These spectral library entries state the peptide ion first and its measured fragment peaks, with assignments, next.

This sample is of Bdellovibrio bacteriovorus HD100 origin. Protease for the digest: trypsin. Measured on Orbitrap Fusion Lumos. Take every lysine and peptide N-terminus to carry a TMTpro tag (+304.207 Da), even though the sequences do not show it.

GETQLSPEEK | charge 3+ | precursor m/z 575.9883
(226.819,1.000) (227.102,0.173)[int. PE]
(230.170,0.127) (287.661,0.110)
(288.201,0.066) (296.174,0.068)
(296.668,0.076) (298.103,0.166)
(305.180,0.081) (305.214,0.270)[intact tag]
(351.690,0.112) (356.700,0.073)
(362.237,0.079)[b1] (365.706,0.123)
(376.288,0.060) (388.288,0.465)
(392.237,0.064) (394.727,0.156)[y4-H2O 2+]
(403.731,0.386)[y4 2+] (415.241,0.069)
(429.733,0.063) (451.319,0.569)[y1]
(460.497,0.054) (463.282,0.071)[a2]
(477.023,0.076) (486.272,0.069)
(491.276,0.319)[b2] (508.342,0.400)
(548.335,0.184) (554.685,0.306)
(574.315,0.162)[b3-H2O] (580.363,0.536)[y2]
(592.324,0.234)[b3] (609.353,0.120)
(619.372,0.087) (637.381,0.214)
(691.395,0.120)[y3-H2O] (709.405,0.369)[y3]
(720.384,0.968)[b4] (730.405,0.421)
(745.309,0.070) (750.467,0.146)
(751.958,0.098) (752.962,0.102)
(805.464,0.085) (806.459,0.581)[y4]
(829.477,0.091) (833.466,0.169)[b5]
(893.488,0.090)[y5] (902.483,0.074)[b6-H2O]
(920.497,0.179)[b6] (958.512,0.118)
(1066.953,0.066) (1156.008,0.072)
(1163.752,0.062) (1351.793,0.073)
Confidence: high, 99%

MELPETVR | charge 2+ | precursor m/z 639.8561
(201.123,0.036) (213.087,0.047)
(226.815,0.140) (226.831,0.084)
(227.102,0.077) (230.170,0.093)
(232.177,0.022) (257.161,0.045)[y2-NH3]
(274.187,0.053)[y2] (284.124,0.034)
(305.214,0.081)[intact tag] (310.139,0.094)[int. PET-H2O]
(323.225,0.066) (328.150,0.104)[int. PET]
(331.208,0.026) (339.696,0.020)
(358.209,0.069)[y3-NH3] (375.235,0.275)[y3]
(381.213,0.021) (388.222,0.020)
(408.260,0.050)[a1] (409.207,0.035)
(427.218,0.057)[int. PETV] (434.257,0.030)
(436.255,0.162)[b1] (441.234,0.023)[int. LPET]
(444.248,0.022) (451.320,0.108)
(475.319,0.024) (520.255,0.025)
(537.304,0.052)[a2] (541.296,0.045)
(546.361,0.033) (550.387,0.053)
(565.297,0.356)[b2] (584.303,0.212)[y5-NH3]
(592.292,0.024) (597.320,0.022)
(601.329,0.253)[y5] (617.842,0.063)
(630.850,0.068)[precursor-H2O 2+] (650.386,0.062)[a3]
(663.326,0.097) (678.381,0.701)[b3]
(697.386,0.040)[y6-NH3] (707.450,0.019)
(714.414,0.483)[y6] (737.378,0.021)
(745.356,0.019) (755.388,0.024)
(756.395,0.026) (761.441,0.020)
(775.432,0.019)[b4] (825.442,0.020)[y7-H2O]
(843.457,0.125)[y7] (875.408,0.031)
(876.484,0.025)[a5] (878.537,0.039)
(880.536,0.013) (881.533,0.013)
(904.477,0.204)[b5] (946.449,0.037)
(961.505,0.035) (974.496,0.091)
(977.531,0.029)[a6] (987.515,0.080)[b6-H2O]
(1005.521,0.107)[b6] (1031.513,0.064)
(1046.530,0.049) (1049.538,0.159)
(1075.542,0.033) (1077.562,0.034)
(1078.561,0.037) (1079.557,0.042)
(1105.561,0.193) (1117.568,0.699)
(1119.567,0.679) (1120.576,0.852)
(1121.580,0.961) (1123.584,1.000)
Confidence: high, 99%

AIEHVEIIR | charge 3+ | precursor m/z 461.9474
(110.071,0.153)[immonium H] (167.055,0.078)
(175.119,0.047)[y1] (209.140,0.015)
(223.063,0.019) (225.043,0.036)
(226.815,0.058) (226.831,0.036)
(229.118,0.015)[int. VE] (230.170,0.013)
(267.108,0.015)[int. EH] (271.176,0.033)[y2-NH3]
(288.202,0.013)[y2] (305.216,0.022)[intact tag]
(323.225,0.021) (341.017,0.126)
(342.202,0.016)[int. VEI] (348.256,0.017)[a1]
(355.069,0.037) (359.028,1.000)
(376.251,0.107)[b1] (378.222,0.106)[b4 2+]
(383.731,0.048)[y6 2+] (401.286,0.057)[y3]
(427.756,0.012)[b5 2+] (429.088,0.266)
(445.120,0.023) (451.319,0.040)
(489.335,0.104)[b2] (492.277,0.022)[b6 2+]
(530.329,0.174)[y4] (548.372,0.017)
(549.376,0.030) (590.380,0.031)[a3]
(617.377,0.011) (618.378,0.260)[b3]
(629.397,0.187)[y5] (755.436,0.014)[b4]
(766.456,0.069)[y6] (895.497,0.056)[y7]
(1008.577,0.027)[y8] (1079.620,0.011)
Confidence: high, 99%

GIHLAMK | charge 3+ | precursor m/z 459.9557
(110.071,0.519)[immonium H] (212.103,0.119)
(225.042,0.054) (226.043,0.050)
(226.817,0.123) (230.170,0.045)
(239.094,0.060) (251.150,0.035)[int. IH]
(292.695,0.148) (299.061,0.052)
(300.062,0.075) (305.214,0.055)[intact tag]
(306.693,0.602)[b3 2+] (311.171,0.026)
(349.237,0.032) (362.235,0.227)[b1]
(388.288,0.032) (398.754,0.072)[b5 2+]
(424.234,0.014) (447.324,0.209)[a2]
(450.319,0.013) (451.320,0.360)[y1]
(452.273,0.020)[y5 2+] (474.317,0.050)
(475.319,1.000)[b2] (508.342,0.018)
(522.355,0.057) (574.852,0.011)
(581.359,0.013) (582.359,0.279)[y2]
(584.383,0.085)[a3] (609.388,0.112)
(611.374,0.031) (612.379,0.254)[b3]
(653.397,0.354)[y3] (708.456,0.052)
(725.464,0.029)[b4] (745.209,0.021)
(766.481,0.094)[y4] (796.503,0.028)[b5]
(805.475,0.013) (822.505,0.018)
(1158.072,0.012)
Confidence: high, 99%

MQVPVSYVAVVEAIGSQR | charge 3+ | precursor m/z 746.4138
(136.075,0.112)[immonium Y] (136.480,0.034)
(175.119,0.050)[y1] (226.809,0.073)
(226.824,1.000) (266.149,0.168)[int. PVS-H2O]
(269.247,0.037) (284.159,0.039)[int. PVS]
(290.174,0.034) (295.139,0.039)
(332.194,0.036) (340.564,0.038)
(364.574,0.036) (380.721,0.102)
(390.208,0.057)[y3] (430.256,0.094)
(436.254,0.069)[b1] (447.229,0.154)[y4]
(449.242,0.040) (451.319,0.037)
(464.764,0.158) (546.296,0.221)[b2-H2O]
(560.313,0.103)[y5] (564.313,0.204)[b2]
(604.834,0.095) (631.349,0.161)[y6]
(635.385,0.049)[a3] (640.353,0.047)
(662.374,0.049) (663.379,0.671)[b3]
(760.389,0.207)[y7] (859.459,0.204)[y8]
(928.518,0.196)[b6-H2O] (946.533,0.140)[b6]
(958.530,0.129)[y9] (1029.560,0.252)[y10]
(1091.590,0.042)[b7-H2O] (1109.594,0.095)[b7]
(1128.627,0.059)[y11] (1842.329,0.037)
(2177.052,0.049)
Confidence: high, 99%

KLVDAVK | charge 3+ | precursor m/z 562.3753
(226.810,0.076) (226.826,0.473)
(230.170,0.294) (232.177,0.080)
(233.180,0.093) (254.970,0.037)
(269.890,0.034) (290.185,0.057)
(293.195,0.055) (296.199,0.036)
(303.081,0.031) (305.214,0.223)[intact tag]
(323.225,0.052) (355.265,0.072)
(369.260,0.216)[b1 2+] (388.288,0.139)
(411.807,0.081) (425.805,0.174)[b2 2+]
(451.320,0.526)[y1] (461.341,0.087)
(475.337,0.161)[b3 2+] (491.295,0.123)
(497.831,0.051) (532.851,0.445)[b4 2+]
(550.388,0.150)[y2] (554.873,0.088)
(568.369,0.234)[b5 2+] (576.383,0.080)
(604.405,0.041)[y3-NH3] (617.905,0.089)[b6 2+]
(618.408,0.128)[b6 2+ isotope] (621.424,0.457)[y3]
(627.412,0.063) (690.462,0.041)
(690.955,0.103) (695.480,0.044)
(736.452,0.267)[y4] (762.496,0.347)
(762.994,0.549) (763.994,0.674)
(764.999,0.711) (765.500,1.000)
(814.462,0.035) (835.520,0.163)[y5]
(850.611,0.043) (903.565,0.063)
(906.567,0.115) (908.575,0.097)
(909.577,0.144) (948.610,0.137)[y6]
(978.618,0.061) (1064.687,0.080)[b4]
(1076.675,0.061) (1078.682,0.080)
(1135.738,0.061)[b5] (1146.945,0.038)
(1234.799,0.066)[b6] (1267.925,0.038)
(1362.840,0.182) (1367.846,0.150)
(1368.859,0.152) (1370.860,0.155)
(1372.867,0.174) (1373.880,0.199)
(1374.872,0.299) (1622.770,0.037)
Confidence: high, 99%